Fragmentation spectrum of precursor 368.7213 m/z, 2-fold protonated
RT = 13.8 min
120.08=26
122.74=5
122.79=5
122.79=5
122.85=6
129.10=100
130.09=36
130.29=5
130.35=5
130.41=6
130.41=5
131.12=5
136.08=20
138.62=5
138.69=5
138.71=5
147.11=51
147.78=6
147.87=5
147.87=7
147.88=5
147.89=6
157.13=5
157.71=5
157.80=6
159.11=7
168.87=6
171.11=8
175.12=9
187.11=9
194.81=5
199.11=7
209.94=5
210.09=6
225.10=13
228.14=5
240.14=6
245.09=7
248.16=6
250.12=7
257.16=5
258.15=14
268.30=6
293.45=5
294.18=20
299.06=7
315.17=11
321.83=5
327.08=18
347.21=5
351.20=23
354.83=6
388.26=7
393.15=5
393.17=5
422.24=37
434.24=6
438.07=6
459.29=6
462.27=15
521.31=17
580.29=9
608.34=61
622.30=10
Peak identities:
  147.11 y1
  294.18 y2
  351.20 y3
  422.24 y4
  521.31 y5
  608.34 y6
  129.10 y1-H2O
  130.09 y1-NH3
  199.11 b2-NH3
  228.14 int VAG
  240.14 int SVA-H2O
  258.15 int SVA
  315.17 int SVAG
  120.08 Imm-F
Ranking: {"KSVAGFK": "99%"}
Calculated monoisotopic mass: 735.4279 Da
Precursor mass error: +0.2 ppm
Backbone bonds with an ion: 6 of 6
Protein match: Large ribosomal subunit protein uL5 (rplE, Q1Q145)
Residues: 80-86
Organism: Kuenenia stuttgartiensis

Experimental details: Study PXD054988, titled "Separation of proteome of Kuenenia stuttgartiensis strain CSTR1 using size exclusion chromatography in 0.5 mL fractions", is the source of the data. The sample was taken from Candidatus Kuenenia stuttgartensis. Sample conditions: run type: fraction series; strain: CSTR1; material: cell extract; extract: size exclusion fraction F4 (0.5 mL); fraction: F4. The proteins were cleaved with trypsin. The measurements used Orbitrap Fusion as the mass spectrometer and HCD for fragmentation.